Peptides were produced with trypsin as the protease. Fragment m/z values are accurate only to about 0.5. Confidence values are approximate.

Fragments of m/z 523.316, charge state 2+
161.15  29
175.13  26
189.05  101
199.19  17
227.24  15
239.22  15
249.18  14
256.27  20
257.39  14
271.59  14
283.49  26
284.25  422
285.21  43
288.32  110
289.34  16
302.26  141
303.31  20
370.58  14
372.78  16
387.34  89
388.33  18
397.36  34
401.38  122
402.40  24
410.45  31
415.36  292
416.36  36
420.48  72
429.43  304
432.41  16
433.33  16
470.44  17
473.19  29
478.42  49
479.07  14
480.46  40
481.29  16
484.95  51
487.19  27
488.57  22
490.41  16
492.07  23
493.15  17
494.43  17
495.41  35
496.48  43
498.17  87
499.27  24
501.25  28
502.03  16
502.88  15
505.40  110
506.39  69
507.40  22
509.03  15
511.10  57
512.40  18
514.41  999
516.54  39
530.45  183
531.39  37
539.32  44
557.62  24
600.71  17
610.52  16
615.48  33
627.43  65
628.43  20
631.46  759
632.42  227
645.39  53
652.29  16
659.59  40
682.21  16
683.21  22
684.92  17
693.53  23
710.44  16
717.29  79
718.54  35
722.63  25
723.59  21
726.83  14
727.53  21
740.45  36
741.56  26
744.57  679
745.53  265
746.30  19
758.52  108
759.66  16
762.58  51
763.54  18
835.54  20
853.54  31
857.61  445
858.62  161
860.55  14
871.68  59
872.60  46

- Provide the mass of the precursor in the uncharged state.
  The m/z less the proton mass (1.00728), all multiplied by 2, is 1044.617 Da.

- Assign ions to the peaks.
  175.13  y1
288.32  y2
401.38  y3
530.45  y4
631.46  y5
744.57  y6
857.61  y7
429.43  y7(2+)
189.05  b2
302.26  b3
415.36  b4
516.54  b5
645.39  b6
758.52  b7
871.68  b8
727.53  y6-NH3
284.25  b3-H2O
397.36  b4-H2O
627.43  b6-H2O
740.45  b7-H2O
853.54  b8-H2O
161.15  a2
387.34  a4
514.41  precursor-H2O(2+)
402.40  y3+i
416.36  b4+i
531.39  y4+i
628.43  b6-H2O+i
632.42  y5+i
745.53  y6+i
759.66  b7+i
858.62  y7+i

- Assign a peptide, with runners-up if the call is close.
  STIITELLR [99%]

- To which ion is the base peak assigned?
  m/z 514.41 represents precursor-H2O(2+), namely the whole peptide after loss of water.

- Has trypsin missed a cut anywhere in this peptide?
  No, none.

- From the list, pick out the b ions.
  b2, b3, b4, b5, b6, b7 and b8.

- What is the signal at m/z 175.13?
  m/z 175.13, ion y1, the last residue (R), charge 1+.